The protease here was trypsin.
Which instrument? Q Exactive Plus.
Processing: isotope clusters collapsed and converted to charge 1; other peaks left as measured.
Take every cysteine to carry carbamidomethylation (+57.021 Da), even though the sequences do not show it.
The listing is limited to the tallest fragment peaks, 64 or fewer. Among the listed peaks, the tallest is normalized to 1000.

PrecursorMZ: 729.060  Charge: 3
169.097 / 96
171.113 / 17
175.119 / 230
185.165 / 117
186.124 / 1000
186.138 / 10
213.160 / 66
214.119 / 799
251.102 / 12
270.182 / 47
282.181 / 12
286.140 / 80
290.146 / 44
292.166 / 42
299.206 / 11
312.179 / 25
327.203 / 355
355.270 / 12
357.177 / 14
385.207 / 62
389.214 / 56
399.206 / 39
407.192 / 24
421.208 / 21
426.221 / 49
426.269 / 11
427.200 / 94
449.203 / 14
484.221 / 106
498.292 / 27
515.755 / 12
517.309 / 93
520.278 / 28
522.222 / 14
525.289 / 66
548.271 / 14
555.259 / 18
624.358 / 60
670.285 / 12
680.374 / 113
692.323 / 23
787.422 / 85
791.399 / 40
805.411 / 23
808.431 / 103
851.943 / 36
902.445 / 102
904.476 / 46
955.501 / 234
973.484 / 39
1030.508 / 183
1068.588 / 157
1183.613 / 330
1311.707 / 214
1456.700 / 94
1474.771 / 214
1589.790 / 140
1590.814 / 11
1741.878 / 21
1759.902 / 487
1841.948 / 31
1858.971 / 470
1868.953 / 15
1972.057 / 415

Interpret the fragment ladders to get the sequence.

The precursor m/z of 729.060 at charge 3+ translates to a neutral mass of 2184.158 Da.

In the y series, reading runs from the C-terminus and begins at water plus a proton (19.018):
y1 175.119: +156.101 = R
y2 290.146: +115.027 = D
y3 389.214: +99.068 = V
y4 517.309: +128.095 = K
y5 680.374: +163.065 = Y
y6 808.431: +128.057 = Q
y7 955.501: +147.070 = F
y8 1068.588: +113.087 = L/I
y9 1183.613: +115.025 = D
y10 1311.707: +128.094 = K
y11 1474.771: +163.064 = Y
y12 1589.790: +115.019 = D
y14 1759.902: +170.112 = a mass that would fit A + V, or G + L/I
y15 1858.971: +99.069 = V
y16 1972.057: +113.086 = L/I
What is left from the last y ion to MH+: 213.11 = a mass that would fit G + R, or N + V

b fragments, read from the N-terminus, starting with one proton (1.007):
b2 214.119: +213.112 = a mass that would fit G + R, or N + V
b3 327.203: +113.084 = L/I
b4 426.269: +99.066 = V

That gives (213.112 Da)LV(170.112 Da)DYKDLFQYKVDR; these steps do not settle the rest. Each L may be isoleucine.

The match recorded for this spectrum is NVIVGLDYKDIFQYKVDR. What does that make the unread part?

Gap 213.112 -> NV (213.111)
Gap 170.112 -> GL (170.106)
Calculated mass 2184.158 Da; observed 2184.158 Da.

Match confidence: confident
Explained peaks:
186.12	a2
214.12	b2
1759.90	y14
1858.97	y15
1972.06	y16
327.20	b3
1183.61	y9
955.50	y7
175.12	y1
1474.77	y11
1311.71	y10
1068.59	y8
1589.79	y12
185.17	int. VI-CO
680.37	y5
808.43	y6
517.31	y4
286.14	int. GLD
213.16	int. VI
385.21	int. VGLD
389.21	y3
270.18	int. IVG
290.15	y2
292.17	int. YK
791.40	y6-NH3
851.94	y13 2+
1841.95	y15-NH3
520.28	int. LDYK
407.19	int. DYK
1741.88	y14-H2O
171.11	int. GL
449.20	int. GLDY
522.22	int. DYKD
426.27	b4
299.21	a3